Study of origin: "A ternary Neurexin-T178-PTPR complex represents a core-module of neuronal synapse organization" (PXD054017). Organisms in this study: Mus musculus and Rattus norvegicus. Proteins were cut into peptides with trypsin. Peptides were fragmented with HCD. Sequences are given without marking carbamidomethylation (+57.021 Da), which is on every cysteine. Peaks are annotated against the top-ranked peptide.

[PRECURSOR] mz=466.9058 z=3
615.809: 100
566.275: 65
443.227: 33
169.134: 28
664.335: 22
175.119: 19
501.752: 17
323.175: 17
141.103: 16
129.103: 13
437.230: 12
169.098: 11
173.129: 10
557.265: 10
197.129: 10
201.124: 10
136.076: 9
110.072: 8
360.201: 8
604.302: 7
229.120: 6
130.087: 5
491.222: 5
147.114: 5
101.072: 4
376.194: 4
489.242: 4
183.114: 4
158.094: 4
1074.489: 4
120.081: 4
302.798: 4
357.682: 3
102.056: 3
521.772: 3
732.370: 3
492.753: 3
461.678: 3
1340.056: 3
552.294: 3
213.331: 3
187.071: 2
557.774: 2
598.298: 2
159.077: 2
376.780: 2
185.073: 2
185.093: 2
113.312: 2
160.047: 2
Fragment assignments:
| m/z | ion |
|---|---|
| 175.119 | y1 |
| 360.201 | y3 |
| 489.242 | y4 |
| 323.175 | y5²⁺ |
| 437.230 | y7²⁺ |
| 501.752 | y8²⁺ |
| 566.275 | y9²⁺ |
| 615.809 | y10²⁺ |
| 664.335 | y11²⁺ |
| 443.227 | y11³⁺ |
| 169.098 | b2 |
| 158.094 | y1-NH3 |
| 557.265 | y9-H2O²⁺ |
| 141.103 | a2 |
| 159.077 | internal EG-CO |
| 169.134 | internal PV-CO |
| 187.071 | internal EG |
| 197.129 | internal PV |
| 201.124 | internal VE-CO |
| 229.120 | internal VE |
| 101.072 | imm. Q |
| 102.056 | imm. E |
Matches:
  APVEELDREGQR 0.99
PTMs: none
Chemical formula: C57H95N19O22
Theoretical neutral mass: 1397.6899 Da
Precursor mass error: +4.0 ppm
Matched intensity: 77%
Observed mass: 1397.696 Da
Stretches of unproven order: L6-D7, G10-Q11